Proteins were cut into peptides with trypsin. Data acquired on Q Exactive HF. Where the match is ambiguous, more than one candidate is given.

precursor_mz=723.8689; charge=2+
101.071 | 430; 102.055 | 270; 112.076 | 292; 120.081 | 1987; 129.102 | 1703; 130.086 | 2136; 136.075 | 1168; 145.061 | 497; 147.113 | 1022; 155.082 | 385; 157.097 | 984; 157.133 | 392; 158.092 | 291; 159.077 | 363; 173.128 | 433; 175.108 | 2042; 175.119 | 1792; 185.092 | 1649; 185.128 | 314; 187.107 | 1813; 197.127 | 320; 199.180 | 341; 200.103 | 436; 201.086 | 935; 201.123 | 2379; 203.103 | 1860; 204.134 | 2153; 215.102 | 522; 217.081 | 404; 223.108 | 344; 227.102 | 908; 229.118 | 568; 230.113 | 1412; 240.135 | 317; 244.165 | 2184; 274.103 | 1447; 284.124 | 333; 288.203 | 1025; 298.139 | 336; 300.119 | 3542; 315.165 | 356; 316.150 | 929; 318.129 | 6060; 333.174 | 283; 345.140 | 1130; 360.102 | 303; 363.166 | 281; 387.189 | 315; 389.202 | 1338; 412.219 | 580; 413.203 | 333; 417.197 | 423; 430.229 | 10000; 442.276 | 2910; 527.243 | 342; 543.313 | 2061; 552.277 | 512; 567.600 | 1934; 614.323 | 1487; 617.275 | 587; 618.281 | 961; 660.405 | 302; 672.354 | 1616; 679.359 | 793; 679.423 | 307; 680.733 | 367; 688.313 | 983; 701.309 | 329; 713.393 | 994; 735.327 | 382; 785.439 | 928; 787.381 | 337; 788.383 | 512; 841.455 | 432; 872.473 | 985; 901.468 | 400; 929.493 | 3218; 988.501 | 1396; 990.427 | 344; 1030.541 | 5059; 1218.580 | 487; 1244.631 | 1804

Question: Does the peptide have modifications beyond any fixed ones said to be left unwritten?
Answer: The answer is no.

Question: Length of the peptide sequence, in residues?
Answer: Peptide length = 14 residues.

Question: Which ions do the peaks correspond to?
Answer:
y1 +K 147.113
y2 +G 204.134
y3 +E 333.174
y4 +P 430.229
y5 +L 543.313
y6 +E 672.354
y7 +I 785.439
y8 +S 872.473
y9 +G 929.493
y10 +T 1030.541
y12 +DV 1244.631
b2 +TT 203.103
b3 +D 318.129
b4 +V 417.197
y1-H2O 129.102
y1-NH3 130.086
y2-NH3 187.107
y3-H2O 315.165
y3-NH3 316.150
y4-H2O 412.219
y4-NH3 413.203
b2-H2O 185.092
b3-H2O 300.119
a2 175.108
a4 389.202
int. GS 145.061
int. TG 159.077
int. VT-CO 173.128
int. VT 201.123
int. DV 215.102
int. TD 217.081
int. PE 227.102
int. PEG 284.124
int. GSIE 387.189
imm(E) 102.055

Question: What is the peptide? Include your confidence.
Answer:
1) TTDVTGSIELPEGK, 99%
Likely also present: VEDDFQVGDPVAR, charge 2, m/z 723.85; its peaks: y1 175.119, b2 229.118, y4 442.276, y6 614.323, y7 713.393, y8 841.455, y11 1218.580